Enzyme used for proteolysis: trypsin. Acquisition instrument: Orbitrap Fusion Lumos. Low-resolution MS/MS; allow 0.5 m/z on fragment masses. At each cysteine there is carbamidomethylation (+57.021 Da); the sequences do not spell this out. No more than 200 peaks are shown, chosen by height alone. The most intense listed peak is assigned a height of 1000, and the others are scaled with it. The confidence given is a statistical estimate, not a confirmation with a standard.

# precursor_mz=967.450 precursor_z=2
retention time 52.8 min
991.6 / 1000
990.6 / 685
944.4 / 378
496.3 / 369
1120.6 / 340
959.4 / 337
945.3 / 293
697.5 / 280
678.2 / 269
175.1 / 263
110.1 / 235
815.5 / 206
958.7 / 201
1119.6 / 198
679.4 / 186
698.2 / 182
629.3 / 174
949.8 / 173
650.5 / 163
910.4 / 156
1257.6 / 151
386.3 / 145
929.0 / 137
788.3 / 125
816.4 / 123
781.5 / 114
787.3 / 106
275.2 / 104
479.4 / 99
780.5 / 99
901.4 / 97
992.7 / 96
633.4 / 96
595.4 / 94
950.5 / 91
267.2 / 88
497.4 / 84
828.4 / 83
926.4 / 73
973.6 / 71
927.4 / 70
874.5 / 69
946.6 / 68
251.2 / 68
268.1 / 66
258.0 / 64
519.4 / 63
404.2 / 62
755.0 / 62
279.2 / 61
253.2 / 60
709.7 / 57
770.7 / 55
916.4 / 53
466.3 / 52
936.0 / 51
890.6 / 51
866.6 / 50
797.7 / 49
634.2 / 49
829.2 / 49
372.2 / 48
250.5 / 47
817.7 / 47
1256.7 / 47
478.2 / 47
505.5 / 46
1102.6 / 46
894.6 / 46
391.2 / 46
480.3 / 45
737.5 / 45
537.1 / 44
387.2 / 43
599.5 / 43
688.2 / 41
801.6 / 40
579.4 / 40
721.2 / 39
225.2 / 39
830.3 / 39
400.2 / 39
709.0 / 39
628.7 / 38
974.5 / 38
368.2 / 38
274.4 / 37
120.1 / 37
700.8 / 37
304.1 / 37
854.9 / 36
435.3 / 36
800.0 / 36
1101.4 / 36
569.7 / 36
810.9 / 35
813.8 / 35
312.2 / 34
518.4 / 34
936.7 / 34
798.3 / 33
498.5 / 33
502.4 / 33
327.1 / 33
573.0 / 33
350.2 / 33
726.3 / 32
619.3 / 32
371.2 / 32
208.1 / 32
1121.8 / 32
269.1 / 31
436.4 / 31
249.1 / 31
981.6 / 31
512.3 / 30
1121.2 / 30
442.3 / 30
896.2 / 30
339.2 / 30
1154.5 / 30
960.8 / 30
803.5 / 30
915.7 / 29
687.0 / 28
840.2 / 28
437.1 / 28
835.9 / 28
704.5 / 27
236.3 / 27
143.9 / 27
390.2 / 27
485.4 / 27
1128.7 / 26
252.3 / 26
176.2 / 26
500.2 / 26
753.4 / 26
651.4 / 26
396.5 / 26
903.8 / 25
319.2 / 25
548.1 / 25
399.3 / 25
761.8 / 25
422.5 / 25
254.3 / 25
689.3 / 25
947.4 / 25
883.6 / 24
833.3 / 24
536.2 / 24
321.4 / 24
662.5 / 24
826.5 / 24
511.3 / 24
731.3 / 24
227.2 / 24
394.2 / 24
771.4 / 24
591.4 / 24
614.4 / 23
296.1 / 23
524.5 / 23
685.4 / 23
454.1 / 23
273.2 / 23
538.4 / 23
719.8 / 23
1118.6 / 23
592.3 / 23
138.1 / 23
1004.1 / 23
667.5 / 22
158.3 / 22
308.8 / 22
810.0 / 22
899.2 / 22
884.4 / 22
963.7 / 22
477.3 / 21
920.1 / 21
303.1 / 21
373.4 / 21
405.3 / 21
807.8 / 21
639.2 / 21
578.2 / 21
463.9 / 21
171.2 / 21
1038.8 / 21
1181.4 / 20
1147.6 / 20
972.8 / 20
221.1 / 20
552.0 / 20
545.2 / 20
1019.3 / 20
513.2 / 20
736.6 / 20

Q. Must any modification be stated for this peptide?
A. No, none.

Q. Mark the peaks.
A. 175.1 = y1 +R, 312.2 = y2 +H, 399.3 = y3 +S, 496.3 = y4 +P, 595.4 = y5 +V, 780.5 = y7 +AN, 990.6 = y9 +PI, 1119.6 = y10 +E, 1256.7 = y11 +H, 629.3 = y11++, 697.5 = y12++ +H, 828.4 = y14++ +FD, 279.2 = b2 +DY, 678.2 = b5 +FDH, 815.5 = b6 +H, 944.4 = b7 +E, 1154.5 = b9 +PI, 926.4 = b7-H2O, 787.3 = a6, 958.7 = prec-H2O++, 110.1 = H immonium, 120.1 = F immonium, 497.4 = y4 isotope, 816.4 = b6 isotope, 945.3 = b7 isotope

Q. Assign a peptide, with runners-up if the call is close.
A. DYFDHHEPIANVPSHR 99%

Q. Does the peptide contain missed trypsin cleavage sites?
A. Missed sites: 0.

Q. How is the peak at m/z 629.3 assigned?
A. m/z 629.3 = y11++; the last 11 residues (HEPIANVPSHR), charge 2+.

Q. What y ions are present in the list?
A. y1, y2, y3, y4, y5, y7, y9, y10, y11, y12 and y14.

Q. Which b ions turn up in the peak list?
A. b2, b5, b6, b7 and b9.